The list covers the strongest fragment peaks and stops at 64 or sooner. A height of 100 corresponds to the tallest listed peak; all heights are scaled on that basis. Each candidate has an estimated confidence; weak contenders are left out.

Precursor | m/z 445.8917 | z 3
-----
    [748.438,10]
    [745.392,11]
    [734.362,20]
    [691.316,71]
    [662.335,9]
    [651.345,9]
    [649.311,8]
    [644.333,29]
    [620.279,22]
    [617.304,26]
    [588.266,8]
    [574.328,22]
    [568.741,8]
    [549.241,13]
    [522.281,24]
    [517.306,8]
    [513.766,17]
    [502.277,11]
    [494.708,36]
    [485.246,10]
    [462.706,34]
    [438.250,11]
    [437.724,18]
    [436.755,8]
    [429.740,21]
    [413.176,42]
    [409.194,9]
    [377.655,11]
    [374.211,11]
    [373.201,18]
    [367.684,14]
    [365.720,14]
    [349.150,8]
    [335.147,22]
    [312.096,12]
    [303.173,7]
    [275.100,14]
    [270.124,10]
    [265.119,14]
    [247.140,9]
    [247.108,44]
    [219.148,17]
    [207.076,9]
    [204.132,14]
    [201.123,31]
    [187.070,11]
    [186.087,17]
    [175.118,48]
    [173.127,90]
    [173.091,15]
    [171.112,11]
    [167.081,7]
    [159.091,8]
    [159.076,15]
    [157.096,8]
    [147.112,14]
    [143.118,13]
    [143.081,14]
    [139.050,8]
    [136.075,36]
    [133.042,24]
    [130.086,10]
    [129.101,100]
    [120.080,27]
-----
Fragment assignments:
175.118	y1
303.173	y2
374.211	y3
502.277	y4
617.304	y5
745.392	y6
373.201	y6++
429.740	y7++
522.281	y9++
485.246	y4-NH3
513.766	y9-NH3++
275.100	b2-H2O
409.194	b7-NH3++
265.119	a2
349.150	int(YGQ)
136.075	immonium Y
Sequence: EYGQLKDQAQR, almost certain, 99%
Theoretical neutral mass: 1334.6579 Da; Precursor mass error: -3.4 ppm; Matched intensity: 22%; Cleavages seen: 8 of 10; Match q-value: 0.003; Organism: Caenorhabditis elegans; Neutral mass: 1334.653 Da

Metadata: The sample is from Caenorhabditis elegans. Immunoprecipitation-mass spectrometry was used to identify protein components of PGL granules in heat-stressed Caenorhabditis elegans embryos. GFP::PGL-3 was pulled down with GFP-Trap beads from extracts of embryos grown at 26 °C and compared with a GFP-only control pull-down. Experimental condition: material: embryos; treatment: heat stress (26 °C); extract: GFP-Trap immunoprecipitation. Cleavage enzyme: trypsin. Acquired on Orbitrap Exploris 480 with HCD.